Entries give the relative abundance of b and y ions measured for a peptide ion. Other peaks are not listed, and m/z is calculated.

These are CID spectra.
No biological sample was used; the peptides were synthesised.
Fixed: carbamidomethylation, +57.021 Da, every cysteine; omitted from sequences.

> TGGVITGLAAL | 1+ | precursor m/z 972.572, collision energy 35
m/z 428.250: 2 b5
m/z 529.298: 4 b6
m/z 545.329: 10 y6
m/z 586.320: 5 b7
m/z 658.413: 5 y7
m/z 699.404: 19 b8
m/z 757.482: 1 y8
m/z 770.441: 50 b9
m/z 814.503: 1 y9
m/z 841.478: 100 b10
m/z 871.525: 7 y10

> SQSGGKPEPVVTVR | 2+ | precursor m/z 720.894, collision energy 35
m/z 375.235: 2 y3
m/z 400.237: 2 y7++
m/z 417.173: 3 b5
m/z 474.303: 2 y4
m/z 512.811: 2 y9++
m/z 545.268: 5 b6
m/z 569.833: 3 y11++
m/z 613.349: 14 y12++
m/z 670.425: 14 y6
m/z 677.378: 1 y13++
m/z 771.363: 4 b8
m/z 799.467: 2 y7
m/z 896.520: 100 y8
m/z 967.484: 1 b10
m/z 1024.615: 2 y9
m/z 1066.553: 2 b11
m/z 1081.636: 2 y10
m/z 1138.658: 3 y11
m/z 1225.690: 5 y12
m/z 1266.669: 2 b13

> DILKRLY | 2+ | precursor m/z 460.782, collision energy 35
m/z 182.081: 4 y1
m/z 229.118: 33 b2
m/z 290.184: 3 y4++
m/z 295.165: 4 y2
m/z 313.703: 5 b5++
m/z 342.202: 4 b3
m/z 346.726: 98 y5++
m/z 370.245: 12 b6++
m/z 403.268: 92 y6++
m/z 451.266: 40 y3
m/z 579.361: 82 y4
m/z 626.398: 6 b5
m/z 692.445: 100 y5
m/z 739.482: 3 b6